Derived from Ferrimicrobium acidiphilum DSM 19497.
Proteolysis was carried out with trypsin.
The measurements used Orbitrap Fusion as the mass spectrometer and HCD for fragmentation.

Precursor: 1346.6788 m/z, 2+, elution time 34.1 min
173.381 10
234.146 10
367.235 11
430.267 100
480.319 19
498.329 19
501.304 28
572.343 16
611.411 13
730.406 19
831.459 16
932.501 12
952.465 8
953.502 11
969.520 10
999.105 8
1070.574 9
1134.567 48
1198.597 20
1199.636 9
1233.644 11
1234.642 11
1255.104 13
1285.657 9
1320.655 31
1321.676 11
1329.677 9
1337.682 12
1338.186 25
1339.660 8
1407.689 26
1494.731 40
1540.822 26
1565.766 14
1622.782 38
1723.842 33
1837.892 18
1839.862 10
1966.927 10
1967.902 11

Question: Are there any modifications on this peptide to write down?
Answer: Negative.

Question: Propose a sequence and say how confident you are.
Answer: LALSLIDENTGASSSVSDTTGTAAPVSK (prob. 0.99)

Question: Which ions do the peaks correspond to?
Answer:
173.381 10 n/a
234.146 10 y_2
367.235 11 b_4-H2O
430.267 100 y_4
480.319 19 b_5-H2O
498.329 19 b_5
501.304 28 y_5
572.343 16 y_6
611.411 13 b_6
730.406 19 y_8
831.459 16 y_9
932.501 12 y_10
952.465 8 n/a
953.502 11 n/a
969.520 10 b_9
999.105 8 n/a
1070.574 9 b_10
1134.567 48 y_12
1198.597 20 n/a
1199.636 9 n/a
1233.644 11 y_13
1234.642 11 y_13 M+1
1255.104 13 n/a
1285.657 9 b_13
1320.655 31 y_14
1321.676 11 n/a
1329.677 9 n/a
1337.682 12 precursor-H2O^2+
1338.186 25 precursor-NH3^2+
1339.660 8 n/a
1407.689 26 y_15
1494.731 40 y_16
1540.822 26 n/a
1565.766 14 y_17
1622.782 38 y_18
1723.842 33 y_19
1837.892 18 y_20
1839.862 10 n/a
1966.927 10 y_21
1967.902 11 n/a

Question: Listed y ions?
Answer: y2, y4, y5, y6, y8, y9, y10, y12, y13, y14, y15, y16, y17, y18, y19, y20 and y21.

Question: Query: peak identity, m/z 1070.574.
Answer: At m/z 1070.574 the ion is b_10, which denotes the first 10 residues (LALSLIDENT), charge 1+.

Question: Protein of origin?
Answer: Polyribonucleotide nucleotidyltransferase (pnp, A0A0D8FYI0), residues 712 to 739.